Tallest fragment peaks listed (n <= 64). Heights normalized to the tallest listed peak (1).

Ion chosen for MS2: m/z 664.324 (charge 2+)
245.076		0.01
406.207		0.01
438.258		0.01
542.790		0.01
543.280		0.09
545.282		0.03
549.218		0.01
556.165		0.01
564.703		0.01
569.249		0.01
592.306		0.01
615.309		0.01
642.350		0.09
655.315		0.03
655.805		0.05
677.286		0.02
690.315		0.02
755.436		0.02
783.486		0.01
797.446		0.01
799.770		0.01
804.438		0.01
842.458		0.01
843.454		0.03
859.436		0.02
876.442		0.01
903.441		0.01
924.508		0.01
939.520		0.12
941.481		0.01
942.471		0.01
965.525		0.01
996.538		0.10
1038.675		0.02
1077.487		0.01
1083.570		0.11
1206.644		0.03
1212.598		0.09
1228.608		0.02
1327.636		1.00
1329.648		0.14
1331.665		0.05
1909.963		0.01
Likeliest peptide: DESGPSIVHRKC [very high, 99%]
PTMs: none | Theoretical neutral mass: 1326.6350 Da | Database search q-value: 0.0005
Interpreted peaks: b2 245.076, y4 543.280, y5 642.350, p-H2O++ 655.315, p-NH3++ 655.805, y6 755.436, y7 842.458, y8 939.520, y9 996.538, y10 1083.570, y11 1212.598, p 1327.636

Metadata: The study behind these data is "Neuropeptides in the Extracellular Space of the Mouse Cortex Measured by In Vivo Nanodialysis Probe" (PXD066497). The sample is from Mus musculus. Dialysate: collected in capillaries, C18 ZipTip cleanup. Tissue: three-step extraction (water, acidified acetone, 0.25% formic acid). nanoElute C18 column (75 µm x 150 mm), 0.1% formic acid/acetonitrile gradient, timsTOF Pro, DDA-PASEF or PRM-PASEF. No digest: the peptides were measured without adding a protease. Instrument for these spectra: timsTOF Pro.